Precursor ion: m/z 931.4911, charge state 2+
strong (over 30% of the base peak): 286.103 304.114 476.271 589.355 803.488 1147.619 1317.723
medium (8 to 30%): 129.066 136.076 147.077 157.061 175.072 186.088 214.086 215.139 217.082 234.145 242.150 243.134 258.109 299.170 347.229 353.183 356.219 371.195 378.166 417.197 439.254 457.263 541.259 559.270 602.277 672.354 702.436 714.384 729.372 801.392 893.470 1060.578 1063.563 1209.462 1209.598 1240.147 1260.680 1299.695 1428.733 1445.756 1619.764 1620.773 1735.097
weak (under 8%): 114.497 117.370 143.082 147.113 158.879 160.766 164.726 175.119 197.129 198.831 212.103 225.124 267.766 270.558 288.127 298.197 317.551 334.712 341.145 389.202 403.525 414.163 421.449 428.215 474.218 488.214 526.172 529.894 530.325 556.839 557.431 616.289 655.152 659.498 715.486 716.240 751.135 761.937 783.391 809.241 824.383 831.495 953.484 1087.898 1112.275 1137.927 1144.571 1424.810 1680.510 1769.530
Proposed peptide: SSELQGISEQTLLELSK
Conf.: 99%
Alternative assignments: nothing close
PTMs: none; Chemical formula: C79H136N20O31; Species: Homo sapiens; Order not shown by the fragments: E9-Q10
Ion assignments: y(10) = 1147.619, b(3)-H2O = 286.103, y(12) = 1317.723, b(3) = 304.114, y(4) = 476.271, y(5) = 589.355, y(7) = 803.488, b(4) = 417.197, int(LQG) = 299.170, int(LQ) = 242.150, y(2) = 234.145, y(3) = 347.229, b(2) = 175.072, y(6) = 702.436, int(TL) = 215.139, int(QG) = 186.088, int(EL) = 243.134, b(2)-H2O = 157.061, y(9) = 1060.578, b(6) = 602.277, int(LLE) = 356.219, int(SE) = 217.082, a(2) = 147.077, y(13)-H2O++ = 714.384, int(ELQ-H2O) = 353.183, y(12)-H2O = 1299.695, y(8)-H2O++ = 457.263, int(EQ) = 258.109, int(ELQ) = 371.195, y(1) = 147.113, int(TL-H2O) = 197.129, int(EL-H2O) = 225.124, a(4) = 389.202, int(ELQG) = 428.215

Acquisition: Sample organism: Homo sapiens. Recorded for this sample: clinical group: histologically normal; time: adult; material: retina; extract: basic reversed-phase peptide fractionation; method: basic reversed-phase fractionation, LTQ Orbitrap Elite; fraction: 12. Fragmentation method: HCD.